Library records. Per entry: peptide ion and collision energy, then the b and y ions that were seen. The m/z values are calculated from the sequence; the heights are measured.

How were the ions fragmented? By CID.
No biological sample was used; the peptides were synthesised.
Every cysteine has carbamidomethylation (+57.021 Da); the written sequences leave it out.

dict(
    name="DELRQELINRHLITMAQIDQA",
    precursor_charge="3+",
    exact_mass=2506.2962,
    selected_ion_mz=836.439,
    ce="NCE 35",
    moz=[1510.78, 1404.73, 1396.74, 1267.68, 1240.64, 1209.63, 1196.64, 1145.60, 1132.12, 1111.57, 1103.58, 1088.09, 1075.58, 1031.55, 997.53, 997.53, 990.49, 967.52, 933.50, 932.00, 884.45, 877.41, 866.48, 815.95, 812.44, 776.36, 771.36, 759.41, 755.89, 702.87, 698.87, 645.32, 642.32, 634.34, 574.28, 556.29, 514.26, 499.27, 446.22, 386.19, 358.16, 333.14, 245.08],
    relInt=[1, 3, 7, 11, 18, 21, 20, 885, 62, 53, 57, 874, 61, 999, 184, 184, 54, 457, 297, 411, 53, 103, 150, 764, 108, 58, 136, 328, 75, 103, 35, 110, 35, 50, 53, 57, 22, 15, 29, 9, 16, 34, 13],
    assignment=["y13", "b11", "y12", "b10", "y11", "b20^2", "y20^2", "b19^2", "y19^2", "b9", "y10", "b18^2", "y18^2", "b17^2", "b8", "y17^2", "y9", "b16^2", "y16^2", "b15^2", "b7", "y8", "b14^2", "b13^2", "y14^2", "y7", "b6", "b12^2", "y13^2", "b11^2", "y12^2", "y6", "b5", "b10^2", "y5", "b9^2", "b4", "b8^2", "y4", "b6^2", "b3", "y3", "b2"]
)

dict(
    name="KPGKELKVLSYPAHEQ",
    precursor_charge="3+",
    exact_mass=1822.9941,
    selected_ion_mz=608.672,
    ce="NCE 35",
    moz=[1413.74, 1284.69, 1243.74, 1171.61, 1080.68, 1043.52, 993.65, 944.45, 880.56, 848.46, 839.47, 831.36, 799.93, 781.49, 774.95, 771.42, 744.33, 707.37, 706.42, 653.40, 642.85, 622.37, 586.31, 581.27, 540.84, 540.31, 522.26, 497.33, 484.22, 472.73, 440.78, 416.19, 413.18, 411.27, 391.25, 372.67, 327.20, 291.14, 283.18, 276.12, 226.15, 207.09, 206.14],
    relInt=[1, 7, 12, 8, 11, 133, 16, 327, 56, 830, 846, 999, 219, 191, 599, 59, 360, 92, 116, 133, 168, 428, 102, 764, 401, 55, 112, 423, 41, 44, 288, 8, 111, 37, 147, 32, 21, 14, 22, 51, 82, 8, 6],
    assignment=["y12", "y11", "b11", "y10", "b10", "y9", "b9", "y8", "b8", "y15^2", "b15^2", "y7", "y14^2", "b7", "b14^2", "y13^2", "y6", "y12^2", "b13^2", "b6", "y11^2", "b11^2", "y10^2", "y5", "b10^2", "b5", "y9^2", "b9^2", "y4", "y8^2", "b8^2", "y7^2", "y3", "b4", "b7^2", "y6^2", "b6^2", "y5^2", "b3", "y2", "b2", "y3^2", "b4^2"]
)

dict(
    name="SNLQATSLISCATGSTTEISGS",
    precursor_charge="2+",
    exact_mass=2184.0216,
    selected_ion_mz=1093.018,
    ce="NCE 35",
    moz=[1935.93, 1822.85, 1742.81, 1693.81, 1592.76, 1491.71, 1483.69, 1404.68, 1370.61, 1347.66, 1257.53, 1246.61, 1175.57, 1170.49, 1015.54, 1010.46, 939.43, 928.51, 838.38, 815.43, 781.36, 702.34, 694.33, 615.31, 593.28, 514.26, 492.23, 443.22, 363.19, 315.17],
    relInt=[7, 85, 37, 27, 34, 30, 77, 41, 324, 74, 999, 60, 37, 174, 40, 150, 309, 295, 245, 38, 182, 29, 140, 40, 87, 5, 36, 37, 49, 17],
    assignment=["b19", "b18", "y18", "b17", "b16", "b15", "y15", "b14", "y14", "b13", "y13", "b12", "b11", "y12", "b10", "y11", "y10", "b9", "y9", "b8", "y8", "b7", "y7", "b6", "y6", "b5", "y5", "b4", "y4", "b3"]
)

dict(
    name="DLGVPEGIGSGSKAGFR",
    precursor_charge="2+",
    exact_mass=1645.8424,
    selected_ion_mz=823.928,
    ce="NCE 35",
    moz=[1472.74, 1418.74, 1361.72, 1325.67, 1268.65, 1262.65, 1197.61, 1165.60, 1069.52, 1036.55, 982.48, 979.53, 925.46, 866.45, 838.43, 809.43, 781.41, 766.41, 722.39, 709.87, 681.36, 668.33, 665.37, 663.34, 634.83, 631.83, 611.30, 599.31, 583.30, 578.34, 518.78, 490.27, 482.26, 450.25, 433.73, 405.22, 385.21, 379.21, 322.19, 286.14, 229.12],
    relInt=[8, 4, 2, 3, 12, 721, 4, 26, 4, 102, 2, 24, 7, 205, 3, 39, 36, 310, 36, 116, 43, 8, 11, 3, 5, 999, 9, 1, 14, 11, 51, 1, 4, 30, 5, 1, 43, 19, 4, 96, 1],
    assignment=["b16", "y15", "y14", "b15", "b14", "y13", "b13", "y12", "b12", "y11", "b11", "y10", "b10", "y9", "b9", "y8", "b8", "y16^2", "y7", "y15^2", "y14^2", "b7", "y6", "b15^2", "b14^2", "y13^2", "b6", "b13^2", "y12^2", "y5", "y11^2", "y10^2", "b5", "y4", "y9^2", "y8^2", "b4", "y3", "y2", "b3", "b2"]
)

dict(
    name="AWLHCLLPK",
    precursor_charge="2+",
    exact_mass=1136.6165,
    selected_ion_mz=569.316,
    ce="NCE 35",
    moz=[991.52, 894.47, 880.51, 781.38, 767.42, 668.30, 630.36, 533.80, 508.27, 496.26, 470.33, 440.76, 391.19, 384.22, 371.21, 357.25, 334.65, 258.12, 244.17],
    relInt=[23, 999, 530, 193, 874, 68, 389, 224, 132, 41, 70, 817, 5, 257, 70, 141, 1, 507, 565],
    assignment=["b8", "b7", "y7", "b6", "y6", "b5", "y5", "y8^2", "b4", "b8^2", "y4", "y7^2", "b6^2", "y6^2", "b3", "y3", "b5^2", "b2", "y2"]
)

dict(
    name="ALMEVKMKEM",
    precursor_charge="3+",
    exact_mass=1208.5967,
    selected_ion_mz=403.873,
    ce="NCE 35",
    moz=[894.44, 765.40, 672.37, 666.33, 569.79, 544.28, 538.24, 530.78, 513.25, 466.26, 447.72, 445.21, 383.20, 336.69, 333.67, 316.17, 279.10, 269.62, 185.13, 150.06],
    relInt=[1, 2, 1, 1, 86, 3, 5, 10, 999, 2, 16, 7, 80, 3, 4, 9, 8, 1, 74, 4],
    assignment=["y7", "y6", "b6", "y5", "y9^2", "b5", "y4", "b9^2", "y8^2", "b8^2", "y7^2", "b4", "y6^2", "b6^2", "y5^2", "b3", "y2", "y4^2", "b2", "y1"]
)

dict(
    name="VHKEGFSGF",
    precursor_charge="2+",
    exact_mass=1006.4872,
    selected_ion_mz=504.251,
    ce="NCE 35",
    moz=[908.43, 842.42, 785.39, 771.37, 698.36, 643.27, 551.29, 514.23, 457.21, 454.72, 421.71, 393.20, 365.23, 349.68, 310.14, 276.15, 237.13, 223.11, 166.09],
    relInt=[33, 20, 28, 611, 52, 38, 12, 1, 17, 999, 91, 30, 22, 10, 29, 2, 290, 28, 85],
    assignment=["y8", "b8", "b7", "y7", "b6", "y6", "b5", "y5", "y4", "y8^2", "b8^2", "b7^2", "b3", "b6^2", "y3", "b5^2", "b2", "y2", "y1"]
)

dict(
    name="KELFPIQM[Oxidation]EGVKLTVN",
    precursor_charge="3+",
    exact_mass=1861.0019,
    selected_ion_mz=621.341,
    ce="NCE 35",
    moz=[1491.79, 1288.66, 1189.59, 1134.58, 1132.57, 1006.52, 1003.53, 867.46, 865.48, 859.49, 856.49, 815.95, 765.42, 746.40, 730.45, 728.43, 708.88, 673.42, 672.86, 644.83, 624.34, 615.35, 595.30, 574.36, 567.79, 566.79, 518.30, 503.77, 502.27, 446.26, 430.25, 428.75, 371.23, 365.73, 364.72, 337.22, 333.18, 308.18, 258.14, 232.13, 186.12],
    relInt=[1, 8, 1, 2, 3, 24, 10, 124, 999, 51, 142, 284, 110, 62, 86, 90, 32, 359, 359, 97, 1, 6, 74, 74, 92, 150, 348, 61, 102, 12, 11, 82, 83, 7, 8, 2, 11, 13, 15, 13, 1],
    assignment=["y13", "b11", "b10", "y10", "b9", "y9", "b8", "y15^2", "b15^2", "y8", "b7", "b14^2", "b13^2", "y13^2", "y7", "b6", "b12^2", "y6", "y12^2", "b11^2", "y11^2", "b5", "b10^2", "y5", "y10^2", "b9^2", "b4", "y9^2", "b8^2", "y4", "y8^2", "b7^2", "b3", "y7^2", "b6^2", "y6^2", "y3", "b5^2", "b2", "y2", "b3^2"]
)

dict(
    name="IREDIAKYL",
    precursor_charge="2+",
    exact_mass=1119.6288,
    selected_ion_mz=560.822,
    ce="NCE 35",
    moz=[1007.55, 989.54, 851.45, 826.48, 722.41, 698.38, 627.35, 607.38, 514.26, 504.28, 495.27, 494.30, 426.23, 423.26, 413.74, 399.24, 349.70, 314.18, 304.19, 295.17, 270.19],
    relInt=[5, 4, 10, 824, 7, 423, 101, 75, 191, 159, 999, 42, 1, 76, 41, 12, 3, 2, 1, 299, 9],
    assignment=["y8", "b8", "y7", "b7", "y6", "b6", "b5", "y5", "b4", "y8^2", "b8^2", "y4", "y7^2", "y3", "b7^2", "b3", "b6^2", "b5^2", "y5^2", "y2", "b2"]
)

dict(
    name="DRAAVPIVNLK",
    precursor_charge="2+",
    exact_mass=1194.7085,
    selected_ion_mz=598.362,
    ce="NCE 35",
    moz=[1080.69, 1049.61, 936.53, 924.59, 853.55, 822.48, 782.51, 723.41, 683.45, 610.33, 586.39, 540.85, 525.31, 513.28, 473.31, 468.77, 427.28, 414.21, 411.75, 391.76, 374.24, 362.21, 343.17, 342.23, 305.67, 272.14, 260.20, 257.14],
    relInt=[1, 129, 239, 51, 18, 245, 16, 257, 180, 6, 8, 999, 68, 254, 63, 49, 1, 19, 50, 1, 85, 19, 7, 1, 33, 21, 48, 1],
    assignment=["y10", "b10", "b9", "y9", "y8", "b8", "y7", "b7", "y6", "b6", "y5", "y10^2", "b10^2", "b5", "y4", "b9^2", "y8^2", "b4", "b8^2", "y7^2", "y3", "b7^2", "b3", "y6^2", "b6^2", "b2", "y2", "b5^2"]
)